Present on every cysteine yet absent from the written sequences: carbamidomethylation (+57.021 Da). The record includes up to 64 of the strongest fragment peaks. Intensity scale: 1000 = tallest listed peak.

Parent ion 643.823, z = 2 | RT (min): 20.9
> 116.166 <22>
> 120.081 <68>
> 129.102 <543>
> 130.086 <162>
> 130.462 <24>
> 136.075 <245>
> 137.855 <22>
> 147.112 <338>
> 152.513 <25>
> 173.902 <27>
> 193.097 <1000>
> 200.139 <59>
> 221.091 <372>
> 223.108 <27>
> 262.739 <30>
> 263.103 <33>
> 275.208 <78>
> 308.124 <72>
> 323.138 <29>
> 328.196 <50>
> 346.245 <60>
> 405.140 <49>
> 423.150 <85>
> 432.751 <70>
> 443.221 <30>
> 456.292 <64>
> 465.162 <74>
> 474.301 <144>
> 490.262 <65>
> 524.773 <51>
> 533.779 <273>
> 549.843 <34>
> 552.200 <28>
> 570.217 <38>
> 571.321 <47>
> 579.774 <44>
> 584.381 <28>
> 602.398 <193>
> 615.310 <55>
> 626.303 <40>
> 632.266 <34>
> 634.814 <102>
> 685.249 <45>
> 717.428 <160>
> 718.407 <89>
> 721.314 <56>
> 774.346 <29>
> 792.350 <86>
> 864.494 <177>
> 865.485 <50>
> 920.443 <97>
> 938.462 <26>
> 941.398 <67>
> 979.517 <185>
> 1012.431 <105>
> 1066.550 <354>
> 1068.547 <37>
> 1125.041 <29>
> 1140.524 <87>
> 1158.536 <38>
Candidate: GYSDFDKGAAKK 99%
Chemical formula: C57H87N15O19; Monoisotopic mass: 1285.6303 Da; Explained intensity: 83%
Interpreted peaks:
y1 147.112
y2 275.208
y3 346.245
y5 474.301
y6 602.398
y7 717.428
y8 864.494
y8 2+ 432.751
y9 979.517
y9 2+ 490.262
y10 1066.550
y10 2+ 533.779
y11 2+ 615.310
b2 221.091
b3 308.124
b4 423.150
b5 570.217
b6 685.249
b9 941.398
b10 1012.431
b11 1140.524
y1-H2O 129.102
y1-NH3 130.086
y10-H2O 2+ 524.773
b4-H2O 405.140
a2 193.097
p-H2O 2+ 634.814
internal-AK 200.139
internal-DF 263.103
internal-KGAA 328.196
internal-SDFD 465.162
Imm-F 120.081
Imm-Y 136.075

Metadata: The sample material stems from Bacillus atrophaeus ATCC 9372. For digestion, trypsin was used. Run on Q Exactive HF.